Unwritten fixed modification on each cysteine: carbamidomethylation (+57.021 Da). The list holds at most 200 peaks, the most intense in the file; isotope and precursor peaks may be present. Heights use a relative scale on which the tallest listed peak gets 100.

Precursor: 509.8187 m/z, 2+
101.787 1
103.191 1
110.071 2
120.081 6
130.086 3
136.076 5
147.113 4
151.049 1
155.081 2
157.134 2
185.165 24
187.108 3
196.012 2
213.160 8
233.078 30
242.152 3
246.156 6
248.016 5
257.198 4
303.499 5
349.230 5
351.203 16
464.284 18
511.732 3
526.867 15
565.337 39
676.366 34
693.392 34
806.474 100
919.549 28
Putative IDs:
1. VLLQTLGFK [0.99]
Molecular formula: C49H83N11O12
Mass error: +0.6 ppm
Interpreted peaks: 120.08 = immonium F | 130.09 = y(1)-NH3 | 147.11 = y(1) | 185.17 = a(2) | 213.16 = b(2) | 242.15 = int(LQ) | 351.20 = y(3) | 464.28 = y(4) | 565.34 = y(5) | 676.37 = y(6)-NH3 | 693.39 = y(6) | 806.47 = y(7) | 919.55 = y(8)

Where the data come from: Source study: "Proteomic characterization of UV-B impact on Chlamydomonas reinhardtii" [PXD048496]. Origin (species): Chlamydomonas reinhardtii. Experimental condition: material: cells, membrane-enriched pellet; treatment: UV-B; time: 16 h; medium: High Salt Medium. The proteins were cleaved with trypsin. Spectra were acquired on Q Exactive HF.